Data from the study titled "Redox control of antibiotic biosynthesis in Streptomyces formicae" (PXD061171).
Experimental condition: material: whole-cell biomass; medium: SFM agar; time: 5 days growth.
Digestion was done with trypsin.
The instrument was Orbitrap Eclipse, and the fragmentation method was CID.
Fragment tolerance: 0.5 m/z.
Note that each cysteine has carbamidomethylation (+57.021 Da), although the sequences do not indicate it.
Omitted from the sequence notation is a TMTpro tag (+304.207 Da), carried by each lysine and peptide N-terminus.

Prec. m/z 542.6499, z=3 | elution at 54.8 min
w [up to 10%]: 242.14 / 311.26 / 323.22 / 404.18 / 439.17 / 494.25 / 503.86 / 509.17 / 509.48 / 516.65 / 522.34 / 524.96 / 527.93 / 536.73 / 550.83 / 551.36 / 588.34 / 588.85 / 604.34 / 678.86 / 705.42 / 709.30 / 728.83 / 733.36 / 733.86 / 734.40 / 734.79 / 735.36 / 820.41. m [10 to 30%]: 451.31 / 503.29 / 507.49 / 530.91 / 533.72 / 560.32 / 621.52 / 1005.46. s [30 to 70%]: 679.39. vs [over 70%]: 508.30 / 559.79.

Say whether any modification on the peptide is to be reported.
No modifications to list.

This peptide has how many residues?
10 amino acid residues.

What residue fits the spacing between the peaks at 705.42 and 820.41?
Spacing 114.99 -> aspartate (D), residue mass 115.03.

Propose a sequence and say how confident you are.
VEATDGQIGK
Reliability: confident

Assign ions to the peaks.
- y1, 451.31
- y2, 508.30
- y3, 621.52
- y3(2+), 311.26
- b1, 404.18
- b4, 705.42
- b5, 820.41
- b6(2+), 439.17
- b7, 1005.46
- b8(2+), 559.79
- b9(2+), 588.34
- b7-H2O(2+), 494.25
- b8-H2O(2+), 550.83
- y2 M+1, 509.17

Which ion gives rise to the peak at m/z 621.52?
m/z: 621.52 | Ion: y3 | Description: the last 3 residues (IGK), charge 1+

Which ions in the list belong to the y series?
y1, y2 and y3.

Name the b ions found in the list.
b1, b4, b5, b6, b7, b8 and b9.